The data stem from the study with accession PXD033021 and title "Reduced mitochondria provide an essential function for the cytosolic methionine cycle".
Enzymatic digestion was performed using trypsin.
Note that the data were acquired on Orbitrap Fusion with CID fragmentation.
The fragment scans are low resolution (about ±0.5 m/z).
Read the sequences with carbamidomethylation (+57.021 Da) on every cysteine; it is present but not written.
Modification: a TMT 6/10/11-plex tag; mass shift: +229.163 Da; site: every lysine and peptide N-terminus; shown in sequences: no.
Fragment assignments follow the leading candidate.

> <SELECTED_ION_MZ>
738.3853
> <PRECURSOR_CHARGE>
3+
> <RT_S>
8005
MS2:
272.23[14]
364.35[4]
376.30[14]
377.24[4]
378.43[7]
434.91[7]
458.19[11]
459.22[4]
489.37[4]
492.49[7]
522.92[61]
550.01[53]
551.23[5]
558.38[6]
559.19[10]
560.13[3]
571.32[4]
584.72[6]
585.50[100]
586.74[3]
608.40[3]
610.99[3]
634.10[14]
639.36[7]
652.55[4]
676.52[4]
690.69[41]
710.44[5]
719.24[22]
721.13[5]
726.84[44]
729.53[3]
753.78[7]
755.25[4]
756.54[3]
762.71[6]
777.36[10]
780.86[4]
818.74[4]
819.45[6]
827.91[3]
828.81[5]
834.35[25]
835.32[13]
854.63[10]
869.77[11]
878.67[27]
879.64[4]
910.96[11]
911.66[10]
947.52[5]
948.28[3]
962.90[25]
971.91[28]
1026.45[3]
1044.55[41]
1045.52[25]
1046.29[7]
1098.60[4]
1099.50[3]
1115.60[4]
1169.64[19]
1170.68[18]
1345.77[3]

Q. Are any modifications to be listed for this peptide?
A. None.

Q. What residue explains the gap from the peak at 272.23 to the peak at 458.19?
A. Peak-to-peak difference 185.96; matches tryptophan (W), residue mass 186.08.

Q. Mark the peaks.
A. y2 +PR (272.23), y3 +W (458.19), y4 +T (559.19), y6 +SM (777.36), y7 +G (834.35), y8 +L (947.52), y9 +P (1044.55), y9++ (522.92), y10 +A (1115.60), y10++ (558.38), y12 +DD (1345.77), b4 (608.40), b5 +F (755.25), b5++ (378.43), b6++ +L (434.91), b7++ +D (492.49), b8 +D (1098.60), b8++ (550.01), b9 +A (1169.64), b9++ (585.50), b10++ +P (634.10), b11++ +L (690.69), b12++ +G (719.24), b14++ +SM (827.91), b15++ +T (878.67), b16++ +W (971.91), b15-H2O++ (869.77), b16-H2O++ or b16-NH3++ (962.90), y3 iso1 (459.22), y4 iso1 (560.13), y7 iso1 (835.32), y9 iso1 (1045.52)

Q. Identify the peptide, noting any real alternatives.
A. HLAGFLDDAPLGSMTWPR
Estimated confidence: 0.99

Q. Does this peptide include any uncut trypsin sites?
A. The peptide contains none.

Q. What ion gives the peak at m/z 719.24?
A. m/z 719.24 is labelled b12++, which refers to the first 12 residues (HLAGFLDDAPLG), charge 2+.

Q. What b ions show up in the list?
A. b4, b5, b6, b7, b8, b9, b10, b11, b12, b14, b15 and b16.